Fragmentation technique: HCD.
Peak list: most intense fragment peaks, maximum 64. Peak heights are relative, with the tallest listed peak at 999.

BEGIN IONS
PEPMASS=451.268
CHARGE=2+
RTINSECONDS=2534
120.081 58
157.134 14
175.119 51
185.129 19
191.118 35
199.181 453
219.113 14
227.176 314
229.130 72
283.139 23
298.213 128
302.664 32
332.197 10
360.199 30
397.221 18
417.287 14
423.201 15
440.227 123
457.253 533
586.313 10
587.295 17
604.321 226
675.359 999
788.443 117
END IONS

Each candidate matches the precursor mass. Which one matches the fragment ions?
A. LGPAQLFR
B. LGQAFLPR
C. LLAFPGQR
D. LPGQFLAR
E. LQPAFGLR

Choose C, LLAFPGQR.

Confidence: firm, 99%
Fragment assignments: imm. F 120.081 | internal-LA-CO 157.134 | y1 175.119 | internal-LA 185.129 | internal-AF-CO 191.118 | a2 199.181 | internal-AF 219.113 | b2 227.176 | y4^2 229.130 | internal-PGQ 283.139 | b3 298.213 | y5^2 302.664 | internal-LAF 332.197 | y3 360.199 | y4-NH3 440.227 | y4 457.253 | y5-NH3 587.295 | y5 604.321 | y6 675.359 | y7 788.443